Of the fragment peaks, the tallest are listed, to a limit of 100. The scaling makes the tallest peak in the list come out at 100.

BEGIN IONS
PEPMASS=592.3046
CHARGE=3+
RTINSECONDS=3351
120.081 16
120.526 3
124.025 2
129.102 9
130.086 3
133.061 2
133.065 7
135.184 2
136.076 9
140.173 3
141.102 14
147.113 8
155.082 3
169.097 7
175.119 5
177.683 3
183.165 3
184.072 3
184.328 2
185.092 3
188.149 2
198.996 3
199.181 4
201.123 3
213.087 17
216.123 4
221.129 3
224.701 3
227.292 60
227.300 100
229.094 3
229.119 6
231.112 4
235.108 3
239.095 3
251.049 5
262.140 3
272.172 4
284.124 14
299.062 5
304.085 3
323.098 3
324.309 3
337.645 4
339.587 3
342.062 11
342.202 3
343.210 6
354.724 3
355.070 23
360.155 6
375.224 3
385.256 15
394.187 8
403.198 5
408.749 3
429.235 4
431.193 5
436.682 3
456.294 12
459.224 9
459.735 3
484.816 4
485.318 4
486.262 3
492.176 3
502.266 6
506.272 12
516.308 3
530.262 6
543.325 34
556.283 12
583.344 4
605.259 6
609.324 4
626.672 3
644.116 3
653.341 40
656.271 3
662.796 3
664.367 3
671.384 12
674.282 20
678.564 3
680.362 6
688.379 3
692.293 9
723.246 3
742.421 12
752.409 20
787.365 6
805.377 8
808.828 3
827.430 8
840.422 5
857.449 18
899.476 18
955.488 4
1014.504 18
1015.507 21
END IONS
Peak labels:
y1 +R	175.119
y3 +PL	385.256
y4 +A	456.294
y5 +S	543.325
y6 +Q	671.384
y7 +A	742.421
y8 +D	857.449
b5	492.176
b6 +I	605.259
b7 +S	692.293
b8 +L	805.377
y8-NH3	840.422
b2-CH4SO	155.082
b7-H2O	674.282
b8-H2O	787.365
Best hit: M(+15.99)AASDISLLDAQSAPLR
ID confidence: 99%
Modifications: oxidation on M1; Calculated mass: 1773.8931 Da; Precursor mass error: -0.6 ppm; Explained intensity: 20%; Bonds covered: 11 of 16; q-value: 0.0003; Peptide ends: one end was not made by the enzyme; Stretches of unproven order: M1-D5, P15-L16

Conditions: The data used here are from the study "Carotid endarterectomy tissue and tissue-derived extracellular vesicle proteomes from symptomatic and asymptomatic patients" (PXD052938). The biological material was derived from Homo sapiens. Proteins were digested with trypsin. Which instrument and fragmentation? Orbitrap Exploris 480 and HCD.